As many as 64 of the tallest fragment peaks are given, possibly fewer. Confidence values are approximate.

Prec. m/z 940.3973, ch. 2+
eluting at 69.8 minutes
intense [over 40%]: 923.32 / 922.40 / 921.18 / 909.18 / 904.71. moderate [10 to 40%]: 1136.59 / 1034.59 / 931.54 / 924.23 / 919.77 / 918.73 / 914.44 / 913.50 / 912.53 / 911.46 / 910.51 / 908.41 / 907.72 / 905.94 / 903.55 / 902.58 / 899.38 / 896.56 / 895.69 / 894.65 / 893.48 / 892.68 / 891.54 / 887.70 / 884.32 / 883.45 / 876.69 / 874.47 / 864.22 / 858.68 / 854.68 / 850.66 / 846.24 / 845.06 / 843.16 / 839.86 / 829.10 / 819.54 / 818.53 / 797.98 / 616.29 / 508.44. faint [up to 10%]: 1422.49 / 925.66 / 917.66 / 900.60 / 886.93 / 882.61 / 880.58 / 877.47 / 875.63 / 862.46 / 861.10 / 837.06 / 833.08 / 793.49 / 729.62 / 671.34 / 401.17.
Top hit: GDLN[+0.9840]GSDDADTFYFDVK
Probability: 98%
Modified residues: deamidation on N4
Matched intensity: 12%
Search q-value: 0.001
From protein: Collagenase ColG (colG, Q9X721)
Position in protein: 912-928
Precursor neutral mass: 1878.780 Da
Matched peaks: b4+ 401.17; y4+ 508.44; y5+ 671.34; y14++ 797.98; y6+ 818.53; y15++ 854.68; y7-NH3+ 902.58; y7+ 919.77; precursor-H2O++ 931.54; y8+ 1034.59

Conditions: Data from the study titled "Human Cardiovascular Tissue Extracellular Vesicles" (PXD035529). Experimental condition: organism: Homo sapiens; material: carotid artery tissue extracellular vesicles. The proteins were cleaved with trypsin. Fragmentation: CID; instrument: Orbitrap Fusion Lumos. The fragment scans are low resolution (about ±0.5 m/z).